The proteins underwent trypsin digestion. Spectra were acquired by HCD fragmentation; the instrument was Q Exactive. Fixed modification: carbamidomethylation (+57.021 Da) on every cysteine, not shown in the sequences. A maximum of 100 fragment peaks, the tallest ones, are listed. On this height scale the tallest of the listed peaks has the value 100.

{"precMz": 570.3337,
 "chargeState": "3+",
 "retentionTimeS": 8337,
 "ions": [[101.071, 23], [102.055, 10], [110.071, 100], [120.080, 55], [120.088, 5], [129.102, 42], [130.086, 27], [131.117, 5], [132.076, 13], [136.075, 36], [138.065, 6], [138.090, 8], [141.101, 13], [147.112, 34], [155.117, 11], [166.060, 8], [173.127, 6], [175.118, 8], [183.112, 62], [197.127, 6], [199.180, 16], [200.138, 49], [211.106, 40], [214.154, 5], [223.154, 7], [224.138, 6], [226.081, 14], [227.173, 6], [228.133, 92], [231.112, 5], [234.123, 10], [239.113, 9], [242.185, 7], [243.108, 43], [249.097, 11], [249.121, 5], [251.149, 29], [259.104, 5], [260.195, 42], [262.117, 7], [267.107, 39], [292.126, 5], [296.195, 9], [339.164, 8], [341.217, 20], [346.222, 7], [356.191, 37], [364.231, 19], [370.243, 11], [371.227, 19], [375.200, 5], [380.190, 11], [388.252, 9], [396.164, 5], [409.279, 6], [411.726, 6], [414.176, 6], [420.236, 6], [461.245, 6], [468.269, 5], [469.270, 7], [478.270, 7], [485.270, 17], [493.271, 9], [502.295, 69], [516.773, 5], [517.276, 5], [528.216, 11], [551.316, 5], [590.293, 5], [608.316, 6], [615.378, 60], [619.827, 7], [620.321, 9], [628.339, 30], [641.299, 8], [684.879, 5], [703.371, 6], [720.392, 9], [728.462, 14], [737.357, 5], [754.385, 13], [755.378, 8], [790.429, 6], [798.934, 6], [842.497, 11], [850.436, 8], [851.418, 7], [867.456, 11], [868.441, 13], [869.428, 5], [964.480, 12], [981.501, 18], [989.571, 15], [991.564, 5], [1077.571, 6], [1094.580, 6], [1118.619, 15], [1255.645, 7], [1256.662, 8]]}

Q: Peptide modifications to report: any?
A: No reportable modification.

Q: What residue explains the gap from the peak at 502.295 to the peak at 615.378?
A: A difference of 113.083 is observed; it matches leucine or isoleucine (L/I), residue mass 113.084.

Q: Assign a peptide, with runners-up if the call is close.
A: LNLLHEFNLLNQLK
Match probability: 90%
Could also be: -

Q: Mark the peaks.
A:
m/z 101.07: immonium Q
m/z 102.06: immonium E
m/z 110.07: immonium H
m/z 120.08: immonium F
m/z 129.10: y1-H2O
m/z 130.09: y1-NH3
m/z 147.11: y1
m/z 199.18: int LL-CO
m/z 200.14: a2
m/z 211.11: b2-NH3
m/z 223.15: int LH-CO
m/z 227.17: int LL
m/z 228.13: b2
m/z 234.12: int FN-CO
m/z 239.11: int HE-CO
m/z 242.19: y2-H2O
m/z 243.11: int NQ
m/z 249.10: int HE-H2O
m/z 251.15: int LH
m/z 260.20: y2
m/z 262.12: int FN
m/z 267.11: int HE
m/z 341.22: b3
m/z 356.19: int LNQ
m/z 364.23: int LLH
m/z 370.24: y3-H2O
m/z 371.23: y3-NH3
m/z 375.20: int FNL
m/z 380.19: int LHE
m/z 388.25: y3
m/z 396.16: int HEF-H2O
m/z 414.18: int HEF
m/z 469.27: int LLNQ
m/z 485.27: y4-NH3
m/z 493.27: int LLHE
m/z 502.30: y4
m/z 528.22: int HEFN
m/z 615.38: y5
m/z 619.83: y10-NH3++
m/z 628.34: y10++
m/z 684.88: y11++
m/z 703.37: b6-NH3
m/z 720.39: b6
m/z 728.46: y6
m/z 842.50: y7
m/z 850.44: b7-NH3
m/z 964.48: b8-NH3
m/z 981.50: b8
m/z 989.57: y8
m/z 1077.57: b9-NH3
m/z 1118.62: y9

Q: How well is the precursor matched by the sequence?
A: Referenced to the computed m/z of 570.3297, the error is +7.1 ppm.

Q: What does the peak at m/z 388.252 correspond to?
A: The m/z 388.252 peak is y3, meaning the last 3 residues (QLK), charge 1+.